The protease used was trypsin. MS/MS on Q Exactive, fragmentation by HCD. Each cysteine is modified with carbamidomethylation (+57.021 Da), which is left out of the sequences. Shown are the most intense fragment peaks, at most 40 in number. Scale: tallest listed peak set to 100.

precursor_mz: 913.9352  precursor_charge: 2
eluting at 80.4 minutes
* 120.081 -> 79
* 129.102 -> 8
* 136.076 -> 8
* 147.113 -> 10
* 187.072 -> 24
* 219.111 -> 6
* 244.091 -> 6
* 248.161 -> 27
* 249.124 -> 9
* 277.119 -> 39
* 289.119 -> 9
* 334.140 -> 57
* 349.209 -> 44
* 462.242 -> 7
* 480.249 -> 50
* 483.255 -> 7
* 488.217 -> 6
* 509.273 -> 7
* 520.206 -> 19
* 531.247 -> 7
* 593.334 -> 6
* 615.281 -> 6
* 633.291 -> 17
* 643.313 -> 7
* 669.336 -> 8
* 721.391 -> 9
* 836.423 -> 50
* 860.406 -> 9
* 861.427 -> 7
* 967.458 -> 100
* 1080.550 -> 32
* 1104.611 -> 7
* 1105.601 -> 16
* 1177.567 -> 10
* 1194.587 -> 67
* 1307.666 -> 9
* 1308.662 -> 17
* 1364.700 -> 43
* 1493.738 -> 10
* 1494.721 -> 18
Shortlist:
1. DAFEGLNLMDQIMTTK: 0.99
Chemical formula: C78H127N19O27S2
Calculated monoisotopic mass: 1825.8590 Da
Matched intensity: 86%
Bonds covered: 14 of 15
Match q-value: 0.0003
Measured neutral mass: 1825.856 Da
Fragment annotation: 967.458: y8 | 120.081: imm F | 1194.587: y10 | 334.140: b3 | 480.249: y4 | 836.423: y7 | 349.209: y3 | 1364.700: y12 | 277.119: FE internal | 1080.550: y9 | 248.161: y2 | 187.072: b2 | 520.206: b5 | 633.291: b6 | 147.113: y1 | 1493.738: y13 | 1177.567: y10-NH3 | 249.124: FE-CO internal | 1307.666: y11 | 721.391: y6 | 129.102: y1-H2O | 462.242: y4-H2O | 219.111: AF internal | 615.281: b6-H2O | 593.334: y5 | 488.217: LMDQ internal | 244.091: DQ internal